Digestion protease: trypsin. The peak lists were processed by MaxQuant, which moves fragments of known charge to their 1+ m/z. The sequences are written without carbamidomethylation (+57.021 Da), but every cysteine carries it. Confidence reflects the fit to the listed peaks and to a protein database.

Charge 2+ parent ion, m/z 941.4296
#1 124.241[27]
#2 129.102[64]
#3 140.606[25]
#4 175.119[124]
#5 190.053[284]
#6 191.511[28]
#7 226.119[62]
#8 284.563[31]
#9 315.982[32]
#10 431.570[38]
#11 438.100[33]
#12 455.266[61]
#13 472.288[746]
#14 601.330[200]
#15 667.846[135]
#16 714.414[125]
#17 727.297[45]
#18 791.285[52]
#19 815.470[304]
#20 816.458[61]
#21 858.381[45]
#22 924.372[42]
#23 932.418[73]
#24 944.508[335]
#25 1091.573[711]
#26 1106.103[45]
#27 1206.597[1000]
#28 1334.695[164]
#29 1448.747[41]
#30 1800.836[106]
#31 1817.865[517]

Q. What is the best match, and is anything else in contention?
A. (ac)-M(ox)EDNKDFETLEPSLR - confident, 99%

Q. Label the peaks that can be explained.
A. 175.119: y1; 190.053: b1; 455.266: y4-NH3; 472.288: y4; 601.330: y5; 667.846: y11^2+; 714.414: y6; 791.285: b6; 815.470: y7; 932.418: p-H2O^2+; 944.508: y8; 1091.573: y9; 1206.597: y10; 1334.695: y11; 1448.747: y12

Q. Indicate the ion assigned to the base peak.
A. m/z: 1206.597 | Ion: y10 | Description: the last 10 residues (DFETLEPSLR), charge 1+

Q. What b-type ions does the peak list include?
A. b1 and b6.

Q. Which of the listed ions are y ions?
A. y1, y4, y5, y6, y7, y8, y9, y10, y11 and y12.